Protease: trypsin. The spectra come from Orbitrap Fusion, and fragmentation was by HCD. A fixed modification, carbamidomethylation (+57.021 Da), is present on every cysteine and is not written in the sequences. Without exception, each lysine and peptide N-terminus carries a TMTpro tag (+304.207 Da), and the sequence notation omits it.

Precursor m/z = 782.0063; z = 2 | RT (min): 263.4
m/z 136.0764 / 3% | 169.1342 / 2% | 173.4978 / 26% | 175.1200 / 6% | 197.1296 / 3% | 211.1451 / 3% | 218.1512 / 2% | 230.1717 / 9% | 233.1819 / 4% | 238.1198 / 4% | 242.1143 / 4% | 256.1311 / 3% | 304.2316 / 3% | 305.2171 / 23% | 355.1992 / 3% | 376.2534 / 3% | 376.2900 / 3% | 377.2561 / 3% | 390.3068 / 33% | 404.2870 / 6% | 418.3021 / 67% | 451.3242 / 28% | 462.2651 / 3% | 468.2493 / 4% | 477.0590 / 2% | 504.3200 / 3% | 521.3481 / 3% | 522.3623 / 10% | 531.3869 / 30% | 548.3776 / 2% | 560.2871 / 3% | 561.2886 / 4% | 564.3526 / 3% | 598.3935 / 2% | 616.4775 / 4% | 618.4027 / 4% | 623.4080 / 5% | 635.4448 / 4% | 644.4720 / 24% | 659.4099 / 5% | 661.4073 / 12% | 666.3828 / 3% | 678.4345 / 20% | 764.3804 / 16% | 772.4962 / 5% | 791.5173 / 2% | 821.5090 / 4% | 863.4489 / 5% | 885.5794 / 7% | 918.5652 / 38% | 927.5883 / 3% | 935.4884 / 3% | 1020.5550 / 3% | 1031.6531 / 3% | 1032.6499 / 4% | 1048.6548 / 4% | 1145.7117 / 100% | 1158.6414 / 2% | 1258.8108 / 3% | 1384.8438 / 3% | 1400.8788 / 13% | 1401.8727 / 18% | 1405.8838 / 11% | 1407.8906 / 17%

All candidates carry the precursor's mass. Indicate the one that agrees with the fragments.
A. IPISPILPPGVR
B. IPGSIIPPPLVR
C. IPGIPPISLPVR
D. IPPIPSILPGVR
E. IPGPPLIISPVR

Option: B; peptide: IPGSIIPPPLVR.

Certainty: 0.98
Peak annotations: 175.1200 = y1, 678.4345 = y6, 791.5173 = y7, 1048.6548 = y10, 1145.7117 = y11, 418.3021 = b1, 659.4099 = b4, 772.4962 = b5, 885.5794 = b6, 564.3526 = y5-NH3, 661.4073 = y6-NH3, 390.3068 = a1, 211.1451 = IP internal, 242.1143 = PGS internal, 355.1992 = PGSI internal, 504.3200 = PPPLV internal, 305.2171 = cleaved tag